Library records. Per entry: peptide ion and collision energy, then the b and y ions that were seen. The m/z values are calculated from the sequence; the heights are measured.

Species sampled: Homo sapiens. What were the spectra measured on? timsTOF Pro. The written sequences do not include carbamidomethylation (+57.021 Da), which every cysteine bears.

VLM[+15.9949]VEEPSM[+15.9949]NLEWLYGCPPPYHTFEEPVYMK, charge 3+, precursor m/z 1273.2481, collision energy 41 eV
360.1952 72.1 b3
459.2636 48.0 b4
572.2732 56.5 y9++
588.3062 63.6 b5
717.3488 39.0 b6
867.9135 38.3 y14++
895.4230 59.1 y7
1275.5959 26.0 b11
1328.6162 100.0 y21++

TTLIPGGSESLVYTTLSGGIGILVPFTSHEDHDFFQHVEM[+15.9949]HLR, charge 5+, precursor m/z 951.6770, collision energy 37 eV
316.1867 42.3 b3
429.2708 66.5 b4
737.8484 72.5 y11++
863.8914 100.0 y13++
937.4672 68.5 y7
943.4731 62.4 b10
1056.5571 26.2 b11
1065.5259 13.4 y8
1155.6256 45.6 b12
1213.0426 55.0 y19++
1404.1715 25.5 y23++
1520.7843 28.2 b15

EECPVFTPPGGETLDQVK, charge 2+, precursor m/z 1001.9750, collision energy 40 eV
419.1231 12.8 b3
489.2668 42.7 y4
615.2443 36.1 b5
762.3127 33.0 b6
863.3604 62.1 b7
889.4625 9.7 y8
946.4840 25.6 y9
1043.5367 9.7 y10
1140.5895 100.0 y11
1241.6372 24.7 y12

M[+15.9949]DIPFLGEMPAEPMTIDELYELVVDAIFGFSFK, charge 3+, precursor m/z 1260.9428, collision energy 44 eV
376.1537 83.7 b3
381.2133 76.9 y3
528.2817 59.2 y4
585.3031 57.8 y5
620.2748 100.0 b5
732.3715 41.5 y6
733.3589 89.1 b6
845.4556 66.0 y7
916.4927 49.0 y8
919.4230 39.5 b8
1050.4635 34.7 b9
1130.5880 42.8 y10
1229.6565 16.3 y11
1347.5959 52.4 b12

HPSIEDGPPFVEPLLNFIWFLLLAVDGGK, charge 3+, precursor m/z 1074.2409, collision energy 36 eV
261.1557 55.3 y3
376.1827 100.0 y4
475.2511 51.6 y5
539.2536 30.2 b10++
546.2882 83.6 y6
588.7878 70.5 b11++
609.8477 64.8 y11++
653.3091 62.3 b12++
659.3723 50.3 y7
666.3897 85.5 y12++
679.3046 80.5 b6
701.8355 49.7 b13++
736.3260 38.4 b7
758.3776 92.4 b14++
772.4564 88.0 y8
814.9196 46.5 b15++
871.9410 66.7 b16++
885.5404 59.8 y9
945.4753 71.7 b17++
958.5558 91.8 y17++
1002.0173 51.6 b18++
1032.6088 27.7 y10
1077.5000 20.1 b10
1095.0569 55.3 b19++
1218.6881 6.9 y11
1305.6110 47.8 b12
1331.7722 35.2 y12